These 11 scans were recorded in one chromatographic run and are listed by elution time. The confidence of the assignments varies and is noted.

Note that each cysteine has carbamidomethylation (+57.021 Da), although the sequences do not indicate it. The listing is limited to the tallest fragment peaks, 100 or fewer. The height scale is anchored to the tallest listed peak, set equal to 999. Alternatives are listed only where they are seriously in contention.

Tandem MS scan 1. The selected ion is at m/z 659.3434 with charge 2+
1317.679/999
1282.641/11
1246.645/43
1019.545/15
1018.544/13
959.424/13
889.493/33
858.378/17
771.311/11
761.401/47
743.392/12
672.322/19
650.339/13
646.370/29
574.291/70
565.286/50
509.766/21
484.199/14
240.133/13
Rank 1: AVEEKDGETVLK
Probability: 0.99
Close rivals: none
Formula: C56H96N14O22; Theoretical neutral mass: 1316.6824 Da; Share of listed intensity explained: 97%; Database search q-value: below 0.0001
Peak identities:
| m/z | ion |
|---|---|
| 509.766 | y9++ |
| 565.286 | y10-H2O++ |
| 574.291 | y10++ |
| 646.370 | y6 |
| 650.339 | prec-H2O++ |
| 672.322 | b6 |
| 743.392 | y7-H2O |
| 761.401 | y7 |
| 858.378 | b8 |
| 889.493 | y8 |
| 959.424 | b9 |
| 1018.544 | y9 |
| 1019.545 | y9 13C |
| 1246.645 | y11 |
| 1317.679 | prec |

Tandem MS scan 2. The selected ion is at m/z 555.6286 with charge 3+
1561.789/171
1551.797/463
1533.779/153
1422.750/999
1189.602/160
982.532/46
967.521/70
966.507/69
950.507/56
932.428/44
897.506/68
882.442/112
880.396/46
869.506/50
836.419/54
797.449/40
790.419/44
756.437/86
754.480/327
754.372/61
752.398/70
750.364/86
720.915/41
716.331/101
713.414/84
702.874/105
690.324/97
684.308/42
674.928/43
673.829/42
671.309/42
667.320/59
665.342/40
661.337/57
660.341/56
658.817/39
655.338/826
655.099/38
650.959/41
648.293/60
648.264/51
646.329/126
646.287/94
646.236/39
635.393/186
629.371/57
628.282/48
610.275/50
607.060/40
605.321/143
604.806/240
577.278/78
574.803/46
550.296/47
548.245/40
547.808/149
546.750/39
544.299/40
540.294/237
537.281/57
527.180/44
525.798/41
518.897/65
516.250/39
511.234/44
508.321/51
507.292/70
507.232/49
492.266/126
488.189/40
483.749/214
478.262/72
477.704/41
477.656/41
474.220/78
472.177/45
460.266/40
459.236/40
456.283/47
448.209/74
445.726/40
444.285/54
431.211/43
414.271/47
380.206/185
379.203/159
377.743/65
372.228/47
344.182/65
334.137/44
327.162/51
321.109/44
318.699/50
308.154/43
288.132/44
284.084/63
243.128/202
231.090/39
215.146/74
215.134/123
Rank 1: IEITEISEDKKFGR
Probability: 0.50
Close rivals: IEITELSEDKKFGR (0.50)
These differ only by I and L, which have the same mass.
Peak identities, taking the likeliest candidate:
| m/z | ion |
|---|---|
| 215.134 | a2 |
| 243.128 | b2 |
| 344.182 | int. EIT |
| 379.203 | y3 |
| 431.211 | int. TEIS |
| 483.749 | y8++ |
| 507.292 | y4 |
| 540.294 | y9++ |
| 604.806 | y10++ |
| 635.393 | y5 |
| 646.329 | y11-H2O++ |
| 655.338 | y11++ |
| 702.874 | y12-H2O++ |
| 966.507 | y8 |
| 1422.750 | y12 |
| 1533.779 | y13-H2O |
| 1551.797 | y13 |

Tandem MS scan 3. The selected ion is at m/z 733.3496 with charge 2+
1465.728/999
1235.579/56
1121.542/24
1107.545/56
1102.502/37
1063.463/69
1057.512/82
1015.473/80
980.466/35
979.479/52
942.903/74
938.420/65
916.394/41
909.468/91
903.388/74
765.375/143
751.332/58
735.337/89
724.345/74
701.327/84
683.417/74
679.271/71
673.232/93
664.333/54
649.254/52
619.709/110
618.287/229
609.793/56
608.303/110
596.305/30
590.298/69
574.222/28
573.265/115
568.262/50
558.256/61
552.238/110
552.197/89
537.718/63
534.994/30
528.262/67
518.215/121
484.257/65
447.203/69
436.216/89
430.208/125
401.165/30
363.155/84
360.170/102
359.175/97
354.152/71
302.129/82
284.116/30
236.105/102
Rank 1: MVQAGDVTFTPDGK
Probability: 0.90
Close rivals: none
Formula: C63H100N16O22S; Theoretical neutral mass: 1464.6919 Da; Share of listed intensity explained: 21%; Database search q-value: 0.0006
Peak identities:
| m/z | ion |
|---|---|
| 359.175 | b3 |
| 430.208 | b4 |
| 609.793 | y12-NH3++ |
| 618.287 | y12++ |
| 664.333 | y6 |
| 701.327 | b7 |
| 724.345 | prec-H2O++ |
| 765.375 | y7 |
| 979.479 | y9 |
| 1107.545 | y11 |
| 1235.579 | y12 |

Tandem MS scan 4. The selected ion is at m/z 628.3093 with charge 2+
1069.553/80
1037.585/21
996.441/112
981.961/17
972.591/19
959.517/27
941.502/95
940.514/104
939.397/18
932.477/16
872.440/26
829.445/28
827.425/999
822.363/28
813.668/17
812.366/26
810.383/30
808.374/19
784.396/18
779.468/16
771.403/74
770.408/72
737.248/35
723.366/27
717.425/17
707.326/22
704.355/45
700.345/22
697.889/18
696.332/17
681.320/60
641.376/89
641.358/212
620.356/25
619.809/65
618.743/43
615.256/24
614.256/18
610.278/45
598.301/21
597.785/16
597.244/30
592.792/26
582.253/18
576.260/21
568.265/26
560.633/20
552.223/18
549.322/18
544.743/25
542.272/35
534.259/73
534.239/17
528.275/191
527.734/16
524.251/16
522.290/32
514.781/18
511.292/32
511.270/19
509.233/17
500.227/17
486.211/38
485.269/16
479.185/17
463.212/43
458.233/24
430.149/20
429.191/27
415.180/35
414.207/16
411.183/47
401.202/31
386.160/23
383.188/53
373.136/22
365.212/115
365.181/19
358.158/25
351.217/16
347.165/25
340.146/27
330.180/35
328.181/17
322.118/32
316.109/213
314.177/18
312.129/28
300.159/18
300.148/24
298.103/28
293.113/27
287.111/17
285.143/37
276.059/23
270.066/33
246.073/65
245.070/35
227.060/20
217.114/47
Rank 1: ADELGEIYFAK
Probability: 0.99
Close rivals: none
Formula: C58H86N12O19; Theoretical neutral mass: 1254.6132 Da; Share of listed intensity explained: 52%; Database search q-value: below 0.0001
Peak identities:
| m/z | ion |
|---|---|
| 298.103 | b3-H2O |
| 316.109 | b3 |
| 340.146 | int. DEL-H2O |
| 358.158 | int. DEL |
| 365.212 | y3 |
| 401.202 | a4 |
| 411.183 | b4-H2O |
| 414.207 | y7++ |
| 415.180 | int. DELG |
| 429.191 | b4 |
| 463.212 | int. GEIY |
| 486.211 | b5 |
| 528.275 | y4 |
| 592.792 | y10++ |
| 597.244 | b6-H2O |
| 615.256 | b6 |
| 619.809 | prec-NH3++ |
| 641.358 | y5 |
| 770.408 | y6 |
| 810.383 | y7-NH3 |
| 827.425 | y7 |
| 940.514 | y8 |
| 1069.553 | y9 |

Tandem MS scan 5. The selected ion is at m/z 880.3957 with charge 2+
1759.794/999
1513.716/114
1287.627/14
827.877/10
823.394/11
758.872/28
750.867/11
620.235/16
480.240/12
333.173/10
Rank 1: DMPEFFQQEKFEGK
Probability: 0.90
Close rivals: none
Formula: C80H114N18O25S; Theoretical neutral mass: 1758.7923 Da; Share of listed intensity explained: 14%; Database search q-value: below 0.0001
Peak identities:
| m/z | ion |
|---|---|
| 333.173 | y3 |
| 480.240 | y4 |
| 620.235 | b5 |
| 1287.627 | y10 |
| 1513.716 | y12 |

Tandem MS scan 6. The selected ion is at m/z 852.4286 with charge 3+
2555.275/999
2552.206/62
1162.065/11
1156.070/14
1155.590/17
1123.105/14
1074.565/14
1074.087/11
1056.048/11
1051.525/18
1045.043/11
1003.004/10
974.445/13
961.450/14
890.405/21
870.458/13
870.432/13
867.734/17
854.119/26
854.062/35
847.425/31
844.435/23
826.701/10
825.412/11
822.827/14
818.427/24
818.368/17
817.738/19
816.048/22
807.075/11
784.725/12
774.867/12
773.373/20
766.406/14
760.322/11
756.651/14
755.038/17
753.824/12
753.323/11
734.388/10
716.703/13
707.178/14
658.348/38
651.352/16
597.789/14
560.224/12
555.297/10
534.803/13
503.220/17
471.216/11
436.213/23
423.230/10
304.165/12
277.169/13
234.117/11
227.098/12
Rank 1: FKFETLQLHVGQEQPDPVTDAR
Probability: 0.90
Close rivals: none
Formula: C114H175N31O36; Theoretical neutral mass: 2554.2816 Da; Share of listed intensity explained: 58%; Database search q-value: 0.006
Peak identities:
| m/z | ion |
|---|---|
| 423.230 | b3 |
| 658.348 | y6 |
| 766.406 | b6 |
| 773.373 | y7 |
| 774.867 | y14++ |
| 870.432 | y8 |
| 2555.275 | prec |

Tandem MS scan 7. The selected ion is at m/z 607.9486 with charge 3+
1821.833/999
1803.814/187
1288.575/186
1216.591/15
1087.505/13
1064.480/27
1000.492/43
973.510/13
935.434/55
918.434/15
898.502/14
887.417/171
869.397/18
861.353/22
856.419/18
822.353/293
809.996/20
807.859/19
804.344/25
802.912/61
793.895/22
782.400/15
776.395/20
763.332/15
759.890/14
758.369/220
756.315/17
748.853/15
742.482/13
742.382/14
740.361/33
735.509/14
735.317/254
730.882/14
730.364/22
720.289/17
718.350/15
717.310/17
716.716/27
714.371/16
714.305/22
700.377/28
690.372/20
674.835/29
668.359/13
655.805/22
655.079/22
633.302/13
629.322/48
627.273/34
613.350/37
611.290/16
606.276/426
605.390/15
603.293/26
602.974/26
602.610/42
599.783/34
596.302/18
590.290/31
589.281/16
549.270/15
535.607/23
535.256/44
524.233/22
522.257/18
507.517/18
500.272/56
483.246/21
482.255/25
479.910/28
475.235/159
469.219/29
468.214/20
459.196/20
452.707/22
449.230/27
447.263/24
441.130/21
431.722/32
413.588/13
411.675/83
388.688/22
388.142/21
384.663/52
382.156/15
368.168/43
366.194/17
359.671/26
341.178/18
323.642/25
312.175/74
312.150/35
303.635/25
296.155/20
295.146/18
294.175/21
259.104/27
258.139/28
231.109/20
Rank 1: (pyro)-QFEKELELSEMYHR
Probability: 0.99
Close rivals: none
Formula: C81H120N20O26S; Theoretical neutral mass: 1820.8403 Da; Share of listed intensity explained: 67%; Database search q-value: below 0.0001
Peak identities:
| m/z | ion |
|---|---|
| 231.109 | a2 |
| 259.104 | b2 |
| 295.146 | y2-NH3 |
| 312.175 | y2 |
| 368.168 | y5++ |
| 388.142 | b3 |
| 411.675 | y6++ |
| 468.214 | y7++ |
| 475.235 | y3 |
| 500.272 | int. EKEL |
| 524.233 | y8-NH3++ |
| 535.256 | b9-H2O++ |
| 589.281 | y9++ |
| 599.783 | b10-H2O++ |
| 606.276 | y4 |
| 627.273 | b5-H2O |
| 717.310 | y5-H2O |
| 735.317 | y5 |
| 740.361 | b6-H2O |
| 758.369 | b6 |
| 804.344 | y6-H2O |
| 822.353 | y6 |
| 869.397 | b7-H2O |
| 887.417 | b7 |
| 935.434 | y7 |
| 1000.492 | b8 |
| 1064.480 | y8 |
| 1087.505 | b9 |
| 1288.575 | y10-H2O |
| 1821.833 | prec |

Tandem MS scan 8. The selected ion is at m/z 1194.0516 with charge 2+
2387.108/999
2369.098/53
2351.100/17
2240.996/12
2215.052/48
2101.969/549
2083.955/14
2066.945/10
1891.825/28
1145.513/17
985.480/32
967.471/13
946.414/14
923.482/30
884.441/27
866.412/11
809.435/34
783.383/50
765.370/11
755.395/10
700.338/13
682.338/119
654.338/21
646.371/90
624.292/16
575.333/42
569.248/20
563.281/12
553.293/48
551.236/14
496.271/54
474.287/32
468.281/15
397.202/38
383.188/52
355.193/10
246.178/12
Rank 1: GDIPLGETTTCGDFNYATDLVK
Probability: 0.99
Close rivals: none
Formula: C103H159N25O38S; Theoretical neutral mass: 2386.0999 Da; Share of listed intensity explained: 55%; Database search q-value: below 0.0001
Peak identities:
| m/z | ion |
|---|---|
| 246.178 | y2 |
| 355.193 | a4 |
| 383.188 | b4 |
| 397.202 | int. PLGE |
| 468.281 | a5 |
| 474.287 | y4 |
| 496.271 | b5 |
| 553.293 | b6 |
| 575.333 | y5 |
| 646.371 | y6 |
| 654.338 | a7 |
| 682.338 | b7 |
| 765.370 | b8-H2O |
| 783.383 | b8 |
| 809.435 | y7 |
| 866.412 | b9-H2O |
| 884.441 | b9 |
| 923.482 | y8 |
| 946.414 | y17++ |
| 967.471 | b10-H2O |
| 985.480 | b10 |
| 1145.513 | b11 |
| 1891.825 | y17 |
| 2083.955 | y19-H2O |
| 2101.969 | y19 |
| 2215.052 | y20 |
| 2240.996 | b21 |

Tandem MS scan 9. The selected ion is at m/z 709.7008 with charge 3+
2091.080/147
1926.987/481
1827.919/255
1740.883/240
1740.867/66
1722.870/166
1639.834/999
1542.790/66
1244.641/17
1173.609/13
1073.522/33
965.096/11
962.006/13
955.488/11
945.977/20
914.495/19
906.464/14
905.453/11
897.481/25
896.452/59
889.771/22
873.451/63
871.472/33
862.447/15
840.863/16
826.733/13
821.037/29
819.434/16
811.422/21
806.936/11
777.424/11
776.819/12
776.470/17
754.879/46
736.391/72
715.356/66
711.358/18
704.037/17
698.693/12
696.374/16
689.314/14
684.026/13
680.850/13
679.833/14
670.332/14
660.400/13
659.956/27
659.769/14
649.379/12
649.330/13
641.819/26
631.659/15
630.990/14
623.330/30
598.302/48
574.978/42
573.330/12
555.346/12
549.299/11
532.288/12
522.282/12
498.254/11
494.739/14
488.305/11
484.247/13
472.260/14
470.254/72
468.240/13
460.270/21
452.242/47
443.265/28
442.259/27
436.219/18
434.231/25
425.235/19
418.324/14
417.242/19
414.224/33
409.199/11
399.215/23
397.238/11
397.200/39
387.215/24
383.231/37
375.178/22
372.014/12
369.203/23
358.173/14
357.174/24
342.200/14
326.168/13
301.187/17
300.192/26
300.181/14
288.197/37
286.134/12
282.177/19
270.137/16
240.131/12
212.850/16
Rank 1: SIVSTPLADAVAEHYGVELR
Probability: 0.99
Close rivals: none
Formula: C94H151N25O31; Theoretical neutral mass: 2126.1008 Da; Share of listed intensity explained: 64%; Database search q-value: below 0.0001
Peak identities:
| m/z | ion |
|---|---|
| 282.177 | b3-H2O |
| 288.197 | y2 |
| 300.192 | b3 |
| 342.200 | int. VEL |
| 357.174 | int. ADAV |
| 387.215 | b4 |
| 417.242 | y3 |
| 468.240 | int. PLADA |
| 470.254 | b5-H2O |
| 573.330 | y5 |
| 679.833 | y12++ |
| 696.374 | b14++ |
| 704.037 | prec-NH3+++ |
| 715.356 | y13++ |
| 736.391 | y6 |
| 811.422 | y15-H2O++ |
| 862.447 | y16-NH3++ |
| 873.451 | y7 |
| 905.453 | y17-H2O++ |
| 955.488 | y18-NH3++ |
| 1073.522 | y9 |
| 1542.790 | y14 |
| 1639.834 | y15 |
| 1722.870 | y16-H2O |
| 1740.883 | y16 |
| 1827.919 | y17 |
| 1926.987 | y18 |

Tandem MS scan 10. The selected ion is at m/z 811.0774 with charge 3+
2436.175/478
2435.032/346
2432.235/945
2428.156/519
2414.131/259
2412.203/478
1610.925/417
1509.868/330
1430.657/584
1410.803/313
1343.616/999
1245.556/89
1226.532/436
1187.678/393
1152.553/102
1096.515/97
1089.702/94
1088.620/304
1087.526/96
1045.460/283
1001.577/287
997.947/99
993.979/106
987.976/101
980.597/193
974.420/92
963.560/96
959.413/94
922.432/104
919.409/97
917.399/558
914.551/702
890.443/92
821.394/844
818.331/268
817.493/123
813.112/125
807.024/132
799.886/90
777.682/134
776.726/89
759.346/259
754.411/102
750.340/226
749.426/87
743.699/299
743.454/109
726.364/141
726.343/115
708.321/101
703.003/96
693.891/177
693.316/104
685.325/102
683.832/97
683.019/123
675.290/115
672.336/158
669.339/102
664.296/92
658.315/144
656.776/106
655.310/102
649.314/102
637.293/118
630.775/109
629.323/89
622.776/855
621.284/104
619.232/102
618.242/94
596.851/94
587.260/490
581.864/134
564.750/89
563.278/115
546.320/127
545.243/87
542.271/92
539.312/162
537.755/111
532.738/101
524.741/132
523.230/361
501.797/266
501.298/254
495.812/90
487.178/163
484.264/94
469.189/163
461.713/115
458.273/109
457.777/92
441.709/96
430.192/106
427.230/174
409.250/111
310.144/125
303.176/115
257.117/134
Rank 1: GDDKAMEAVQQAVSSPLLETTIK
Probability: 0.90
Close rivals: none
Formula: C103H175N27O38S; Theoretical neutral mass: 2430.2312 Da; Share of listed intensity explained: 40%; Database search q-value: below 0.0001
Peak identities:
| m/z | ion |
|---|---|
| 409.250 | y7++ |
| 427.230 | int. AVQQ |
| 430.192 | int. DDKA |
| 457.777 | y8++ |
| 501.298 | y9++ |
| 501.797 | y9++ 13C |
| 523.230 | b10++ |
| 587.260 | b11++ |
| 618.242 | b6 |
| 622.776 | b12++ |
| 693.891 | y13++ |
| 750.340 | b15-H2O++ |
| 759.346 | b15++ |
| 817.493 | y7 |
| 818.331 | b8 |
| 914.551 | y8 |
| 917.399 | b9 |
| 1001.577 | y9 |
| 1045.460 | b10 |
| 1088.620 | y10 |
| 1187.678 | y11 |
| 1226.532 | b12-H2O |
| 1343.616 | b13 |
| 1430.657 | b14 |

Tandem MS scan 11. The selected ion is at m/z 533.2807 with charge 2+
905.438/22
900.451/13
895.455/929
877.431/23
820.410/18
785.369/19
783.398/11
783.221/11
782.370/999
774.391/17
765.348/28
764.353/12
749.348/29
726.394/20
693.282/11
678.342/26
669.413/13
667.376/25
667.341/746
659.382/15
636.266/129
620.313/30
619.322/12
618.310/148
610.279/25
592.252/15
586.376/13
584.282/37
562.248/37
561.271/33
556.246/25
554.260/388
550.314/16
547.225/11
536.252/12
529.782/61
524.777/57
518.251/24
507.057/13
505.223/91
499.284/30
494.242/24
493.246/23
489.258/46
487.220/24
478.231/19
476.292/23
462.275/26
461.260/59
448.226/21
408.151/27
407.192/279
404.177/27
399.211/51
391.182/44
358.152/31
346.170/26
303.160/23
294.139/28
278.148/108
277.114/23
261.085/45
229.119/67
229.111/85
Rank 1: GIIDLFEMK
Probability: 0.99
Close rivals: none
Formula: C49H80N10O14S; Theoretical neutral mass: 1064.5576 Da; Share of listed intensity explained: 70%; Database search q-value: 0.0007
Peak identities:
| m/z | ion |
|---|---|
| 277.114 | int. FE |
| 278.148 | y2 |
| 407.192 | y3 |
| 448.226 | y7++ |
| 505.223 | int. DLFE |
| 524.777 | prec-NH3++ |
| 536.252 | y4-H2O |
| 554.260 | y4 |
| 659.382 | b6 |
| 667.341 | y5 |
| 764.353 | y6-H2O |
| 765.348 | y6-NH3 |
| 782.370 | y6 |
| 877.431 | y7-H2O |
| 895.455 | y7 |

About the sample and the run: Protein cleavage by trypsin.